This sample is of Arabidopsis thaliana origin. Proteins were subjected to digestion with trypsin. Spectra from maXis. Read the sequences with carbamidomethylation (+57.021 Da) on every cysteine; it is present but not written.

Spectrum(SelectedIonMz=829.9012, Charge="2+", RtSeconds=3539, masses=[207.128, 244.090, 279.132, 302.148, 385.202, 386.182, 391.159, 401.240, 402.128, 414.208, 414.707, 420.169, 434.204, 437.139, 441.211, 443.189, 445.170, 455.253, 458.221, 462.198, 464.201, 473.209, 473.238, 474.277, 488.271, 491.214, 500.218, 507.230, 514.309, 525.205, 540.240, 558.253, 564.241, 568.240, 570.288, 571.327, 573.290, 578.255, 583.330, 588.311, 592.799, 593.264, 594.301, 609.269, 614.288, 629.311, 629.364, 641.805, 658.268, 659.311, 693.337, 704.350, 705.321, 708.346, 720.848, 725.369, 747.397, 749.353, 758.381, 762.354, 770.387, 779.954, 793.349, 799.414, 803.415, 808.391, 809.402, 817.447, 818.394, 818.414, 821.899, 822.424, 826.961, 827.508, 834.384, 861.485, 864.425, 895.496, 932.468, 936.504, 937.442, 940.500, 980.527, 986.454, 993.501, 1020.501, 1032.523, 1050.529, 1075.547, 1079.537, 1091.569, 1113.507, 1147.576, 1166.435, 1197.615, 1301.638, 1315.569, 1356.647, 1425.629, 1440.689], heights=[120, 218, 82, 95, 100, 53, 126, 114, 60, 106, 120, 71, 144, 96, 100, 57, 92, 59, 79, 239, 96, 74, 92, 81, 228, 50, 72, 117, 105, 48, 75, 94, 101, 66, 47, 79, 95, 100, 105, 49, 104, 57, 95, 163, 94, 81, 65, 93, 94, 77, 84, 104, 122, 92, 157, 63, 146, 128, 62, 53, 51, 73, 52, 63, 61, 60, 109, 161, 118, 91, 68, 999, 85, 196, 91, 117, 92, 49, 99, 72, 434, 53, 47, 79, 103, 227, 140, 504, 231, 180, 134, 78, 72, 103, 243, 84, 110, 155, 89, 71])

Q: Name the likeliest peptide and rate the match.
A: {"AFNEFLDPLAHTHF": 0.99}

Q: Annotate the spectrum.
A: 725.369 [y6], 822.424 [y7], 937.442 [y8], 1050.529 [y9], 1197.615 [y10], 1440.689 [y12], 720.848 [y12^2+], 462.198 [b4], 609.269 [b5], 1356.647 [b12], 386.182 [y3-18], 1032.523 [y9-18], 445.170 [b4-17], 704.350 [b6-18], 705.321 [b6-17], 434.204 [a4], 391.159 [internal FNE], 473.238 [internal FLDP]

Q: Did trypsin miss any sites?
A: No.